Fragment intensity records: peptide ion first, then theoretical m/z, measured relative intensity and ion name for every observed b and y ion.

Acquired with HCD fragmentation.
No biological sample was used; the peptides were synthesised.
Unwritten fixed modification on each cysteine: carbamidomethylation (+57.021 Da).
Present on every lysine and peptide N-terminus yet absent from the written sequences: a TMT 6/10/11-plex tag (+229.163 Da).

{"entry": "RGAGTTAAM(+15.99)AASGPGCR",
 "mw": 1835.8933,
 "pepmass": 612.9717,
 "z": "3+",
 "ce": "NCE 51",
 "mass_to_charge": [175.119, 193.639, 222.150, 245.116, 286.179, 335.150, 336.703, 386.271, 387.227, 392.171, 422.746, 458.264, 489.224, 514.330, 531.782, 546.245, 571.351, 633.277, 672.399, 704.314, 773.447, 775.352, 844.484, 915.521],
 "abundance": [500, 50, 60, 130, 40, 90, 160, 230, 840, 220, 1000, 580, 300, 60, 70, 390, 100, 560, 90, 300, 290, 330, 330, 190],
 "assignment": ["y_1", "b_1++", "b_2++", "y_4++", "b_4++", "y_2", "b_5++", "b_1", "b_6++", "y_3", "b_7++", "b_8++", "y_4", "b_3", "b_9++", "y_5", "b_4", "y_6", "b_5", "y_7", "b_6", "y_8", "b_7", "b_8"]}

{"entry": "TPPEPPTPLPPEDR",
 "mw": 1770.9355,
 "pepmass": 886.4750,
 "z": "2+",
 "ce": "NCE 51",
 "mass_to_charge": [175.119, 290.146, 331.218, 419.188, 428.271, 516.241, 613.294, 654.366, 726.378, 823.431, 924.479, 1021.531, 1118.584],
 "abundance": [1000, 380, 440, 20, 30, 250, 500, 150, 60, 210, 30, 50, 50],
 "assignment": ["y_1", "y_2", "b_1", "y_3", "b_2", "y_4", "y_5", "b_4", "y_6", "y_7", "y_8", "y_9", "y_10"]}

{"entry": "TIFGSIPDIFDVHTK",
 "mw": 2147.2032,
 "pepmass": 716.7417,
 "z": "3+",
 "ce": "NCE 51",
 "mass_to_charge": [307.695, 331.218, 376.276, 444.302, 477.323, 591.370, 614.382, 648.392, 713.451, 735.424, 828.478, 848.508, 1060.588],
 "abundance": [70, 1000, 560, 820, 790, 520, 190, 810, 50, 750, 30, 90, 80],
 "assignment": ["y_3++", "b_1", "y_1", "b_2", "y_2", "b_3", "y_3", "b_4", "y_4", "b_5", "y_5", "b_6", "b_8"]}

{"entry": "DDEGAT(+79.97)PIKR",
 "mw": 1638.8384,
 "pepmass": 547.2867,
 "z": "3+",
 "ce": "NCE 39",
 "mass_to_charge": [175.119, 266.692, 345.197, 371.760, 460.224, 589.267, 646.288, 648.332, 717.325, 733.371, 742.514],
 "abundance": [290, 60, 80, 1000, 210, 90, 110, 30, 80, 20, 10],
 "assignment": ["y_1", "y_2++", "b_1", "y_4++", "b_2", "b_3", "b_4", "y_9++", "b_5", "b_9++", "y_4"]}

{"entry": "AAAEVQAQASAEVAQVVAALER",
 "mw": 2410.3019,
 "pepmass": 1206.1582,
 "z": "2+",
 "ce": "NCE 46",
 "mass_to_charge": [175.119, 301.207, 304.162, 372.244, 417.246, 443.282, 488.283, 559.320, 572.324, 658.388, 671.393, 757.457, 799.451, 870.488, 885.515, 956.552, 998.547, 1055.621, 1069.584, 1156.616, 1184.663, 1255.700, 1342.733, 1413.770],
 "abundance": [330, 650, 50, 730, 50, 590, 60, 80, 1000, 40, 280, 30, 200, 90, 20, 30, 40, 50, 20, 10, 10, 10, 20, 10],
 "assignment": ["y_1", "b_1", "y_2", "b_2", "y_3", "b_3", "y_4", "y_5", "b_4", "y_6", "b_5", "y_7", "b_6", "b_7", "y_8", "y_9", "b_8", "y_10", "b_9", "b_10", "y_11", "y_12", "y_13", "y_14"]}

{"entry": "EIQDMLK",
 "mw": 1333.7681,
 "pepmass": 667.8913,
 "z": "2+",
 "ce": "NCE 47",
 "mass_to_charge": [359.213, 376.276, 432.247, 472.297, 489.360, 600.355, 620.400, 715.382, 735.427, 846.423, 863.486, 959.507],
 "abundance": [1000, 820, 170, 180, 100, 90, 120, 400, 40, 70, 20, 30],
 "assignment": ["b_1", "y_1", "y_5++", "b_2", "y_2", "b_3", "y_3", "b_4", "y_4", "b_5", "y_5", "b_6"]}

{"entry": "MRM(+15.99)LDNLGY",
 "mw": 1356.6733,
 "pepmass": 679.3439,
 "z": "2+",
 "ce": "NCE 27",
 "mass_to_charge": [182.081, 239.103, 352.187, 361.211, 389.219, 446.733, 466.230, 503.754, 517.312, 560.296, 588.807, 892.458, 997.477, 1006.501, 1119.585, 1176.607],
 "abundance": [170, 200, 50, 40, 20, 1000, 50, 410, 50, 570, 650, 140, 40, 140, 80, 60],
 "assignment": ["y_1", "y_2", "y_3", "b_1", "b_4++", "b_5++", "y_4", "b_6++", "b_2", "b_7++", "b_8++", "b_5", "y_8", "b_6", "b_7", "b_8"]}

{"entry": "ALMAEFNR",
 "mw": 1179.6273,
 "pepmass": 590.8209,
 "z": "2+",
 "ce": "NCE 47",
 "mass_to_charge": [175.119, 289.162, 301.207, 414.291, 436.230, 545.332, 565.273, 616.369, 636.310, 745.412, 767.350, 880.435],
 "abundance": [970, 130, 970, 1000, 320, 820, 40, 500, 60, 270, 80, 50],
 "assignment": ["y_1", "y_2", "b_1", "b_2", "y_3", "b_3", "y_4", "b_4", "y_5", "b_5", "y_6", "y_7"]}

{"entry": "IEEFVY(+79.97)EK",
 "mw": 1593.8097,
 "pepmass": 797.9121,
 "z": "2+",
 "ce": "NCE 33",
 "mass_to_charge": [343.254, 376.276, 472.297, 505.318, 601.339, 748.408, 994.485, 1090.506, 1123.527, 1219.549, 1252.570],
 "abundance": [980, 1000, 820, 260, 760, 490, 510, 140, 160, 210, 230],
 "assignment": ["b_1", "y_1", "b_2", "y_2", "b_3", "b_4", "y_5", "b_6", "y_6", "b_7", "y_7"]}

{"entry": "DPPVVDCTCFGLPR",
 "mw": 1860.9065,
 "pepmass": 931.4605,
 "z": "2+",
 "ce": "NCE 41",
 "mass_to_charge": [175.119, 272.172, 345.197, 385.256, 442.250, 539.303, 589.346, 638.371, 737.440, 749.376, 759.366, 850.424, 852.466, 1010.455, 1012.497, 1113.545, 1125.482, 1224.550, 1323.618, 1420.671, 1517.724],
 "abundance": [170, 200, 1000, 30, 110, 30, 60, 190, 80, 60, 30, 60, 90, 360, 20, 20, 100, 110, 50, 90, 240],
 "assignment": ["y_1", "y_2", "b_1", "y_3", "b_2", "b_3", "y_5", "b_4", "b_5", "y_6", "y_13++", "y_7", "b_6", "y_8", "b_7", "b_8", "y_9", "y_10", "y_11", "y_12", "y_13"]}

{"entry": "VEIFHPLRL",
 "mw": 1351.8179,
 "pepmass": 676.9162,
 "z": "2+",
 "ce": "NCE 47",
 "mass_to_charge": [132.102, 288.203, 329.239, 428.250, 458.281, 498.340, 571.365, 635.399, 718.434, 782.467, 855.493, 895.551, 1065.629],
 "abundance": [50, 150, 330, 40, 1000, 220, 730, 70, 600, 100, 70, 40, 50],
 "assignment": ["y_1", "y_2", "b_1", "b_5++", "b_2", "y_4", "b_3", "y_5", "b_4", "y_6", "b_5", "y_7", "b_7"]}

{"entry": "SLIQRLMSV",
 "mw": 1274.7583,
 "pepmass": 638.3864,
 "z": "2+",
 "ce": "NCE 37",
 "mass_to_charge": [118.086, 205.118, 317.202, 336.159, 414.269, 430.286, 470.811, 536.331, 543.370, 579.847, 605.344, 671.429, 733.403, 846.487, 959.571],
 "abundance": [70, 400, 410, 90, 830, 530, 210, 370, 1000, 360, 100, 300, 140, 180, 260],
 "assignment": ["y_1", "y_2", "b_1", "y_3", "b_5++", "b_2", "b_6++", "b_7++", "b_3", "b_8++", "y_5", "b_4", "y_6", "y_7", "y_8"]}